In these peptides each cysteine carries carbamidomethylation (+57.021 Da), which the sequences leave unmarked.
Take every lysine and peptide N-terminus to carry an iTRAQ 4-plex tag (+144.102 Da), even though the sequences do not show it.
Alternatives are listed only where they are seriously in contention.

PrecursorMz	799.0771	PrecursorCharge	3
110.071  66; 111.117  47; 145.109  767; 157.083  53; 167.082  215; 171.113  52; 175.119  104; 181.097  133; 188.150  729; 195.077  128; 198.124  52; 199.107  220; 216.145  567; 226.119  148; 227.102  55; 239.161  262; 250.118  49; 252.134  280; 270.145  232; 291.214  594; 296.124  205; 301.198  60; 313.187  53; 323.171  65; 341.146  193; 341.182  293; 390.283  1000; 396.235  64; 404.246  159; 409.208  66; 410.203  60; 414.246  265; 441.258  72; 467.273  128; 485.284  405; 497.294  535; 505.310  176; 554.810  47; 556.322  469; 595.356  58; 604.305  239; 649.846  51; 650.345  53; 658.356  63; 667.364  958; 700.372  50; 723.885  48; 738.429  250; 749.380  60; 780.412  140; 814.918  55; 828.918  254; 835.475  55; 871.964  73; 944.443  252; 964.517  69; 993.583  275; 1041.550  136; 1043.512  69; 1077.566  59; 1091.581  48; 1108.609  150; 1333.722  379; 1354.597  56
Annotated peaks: 291.214 = y1 | 390.283 = y2 | 505.310 = y3 | 993.583 = y6 | 497.294 = y6^2 | 1108.609 = y7 | 554.810 = y7^2 | 1333.722 = y9 | 667.364 = y9^2 | 780.412 = y11^2 | 216.145 = b1 | 414.246 = b3 | 485.284 = b4 | 556.322 = b5 | 1091.581 = y7-NH3 | 658.356 = y9-H2O^2 | 814.918 = y12-H3PO4^2 | 1041.550 = y17-H3PO4^2 | 396.235 = b3-H2O | 467.273 = b4-H2O | 738.429 = b7-H3PO4 | 835.475 = b8-H3PO4 | 964.517 = b9-H3PO4 | 188.150 = a1 | 171.113 = internal PT-CO | 181.097 = internal PT-H2O | 198.124 = internal PQ-CO | 199.107 = internal PT | 226.119 = internal PQ | 227.102 = internal PE | 252.134 = internal PTA-H2O | 270.145 = internal PTA | 341.146 = internal PQD | 341.182 = internal PTAA | 604.305 = internal DSKE | 700.372 = internal PQDSK | 145.109 = cleaved tag
Putative IDs:
  APTAALS(ph)PEPQDSKEDVK [99%]
Elemental formula: C92[13C]9H168N24[15N]3O37P
Precursor error: +2.1 ppm
Explained intensity: 79%
Bond coverage: 11 of 17
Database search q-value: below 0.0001
Neutral mass: 2394.209 Da

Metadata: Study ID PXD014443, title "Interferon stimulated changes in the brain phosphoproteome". Source species: Mus musculus. Experimental condition: material: primary astrocytes; extract: singly phosphorylated peptides; fraction: 2. Enzymatic digestion was performed using trypsin. The spectra were recorded on Q Exactive.